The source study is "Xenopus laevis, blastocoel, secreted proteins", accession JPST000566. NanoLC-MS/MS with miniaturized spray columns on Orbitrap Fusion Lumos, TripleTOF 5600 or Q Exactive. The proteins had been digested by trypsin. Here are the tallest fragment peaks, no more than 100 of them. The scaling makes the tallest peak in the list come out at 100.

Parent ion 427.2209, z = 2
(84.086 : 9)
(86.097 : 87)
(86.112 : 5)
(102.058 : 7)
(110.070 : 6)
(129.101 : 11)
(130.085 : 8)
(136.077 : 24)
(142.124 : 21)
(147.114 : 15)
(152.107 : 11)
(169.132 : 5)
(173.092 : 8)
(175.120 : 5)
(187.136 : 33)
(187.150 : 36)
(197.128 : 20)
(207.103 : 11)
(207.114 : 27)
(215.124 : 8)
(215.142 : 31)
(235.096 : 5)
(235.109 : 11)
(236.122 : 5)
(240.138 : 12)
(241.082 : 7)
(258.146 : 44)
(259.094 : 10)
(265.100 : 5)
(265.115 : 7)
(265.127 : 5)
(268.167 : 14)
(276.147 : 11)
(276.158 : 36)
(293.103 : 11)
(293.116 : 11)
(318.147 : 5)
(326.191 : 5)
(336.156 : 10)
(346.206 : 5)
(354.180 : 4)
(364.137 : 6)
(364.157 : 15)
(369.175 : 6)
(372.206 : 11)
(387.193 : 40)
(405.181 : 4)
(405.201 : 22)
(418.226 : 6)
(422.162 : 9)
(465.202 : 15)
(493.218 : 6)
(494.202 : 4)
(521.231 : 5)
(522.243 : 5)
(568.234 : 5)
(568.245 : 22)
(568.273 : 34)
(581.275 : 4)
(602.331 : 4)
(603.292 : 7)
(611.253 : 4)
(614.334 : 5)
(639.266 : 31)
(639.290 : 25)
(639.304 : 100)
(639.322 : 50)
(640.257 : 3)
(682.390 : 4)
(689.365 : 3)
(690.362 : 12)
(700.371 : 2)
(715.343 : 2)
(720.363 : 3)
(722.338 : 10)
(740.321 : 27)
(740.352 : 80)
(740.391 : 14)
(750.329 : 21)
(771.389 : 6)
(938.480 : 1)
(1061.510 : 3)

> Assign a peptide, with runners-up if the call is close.
  LTAYEEK (secure, 99%)

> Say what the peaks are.
639.304 [y5], 86.097 [imm(L/I)], 740.352 [y6], 258.146 [y2-H2O], 387.193 [y3-H2O], 276.158 [y2], 568.273 [y4], 215.142 [b2], 207.114 [internal AY-CO], 136.077 [imm(Y)], 405.201 [y3], 197.128 [b2-H2O], 364.157 [internal AYE], 147.114 [y1], 465.202 [internal TAYE], 268.167 [b3-H2O], 129.101 [y1-H2O], 293.116 [internal YE], 235.109 [internal AY], 259.094 [internal EE], 336.156 [internal TAY], 722.338 [y6-H2O], 422.162 [internal YEE], 173.092 [internal TA], 102.058 [imm(E)], 241.082 [internal EE-H2O], 318.147 [internal TAY-H2O]

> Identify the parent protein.
Malate dehydrogenase (mdh2.L, Q6B4U5), residues 308 to 314; number of other genes with the same peptide: 2.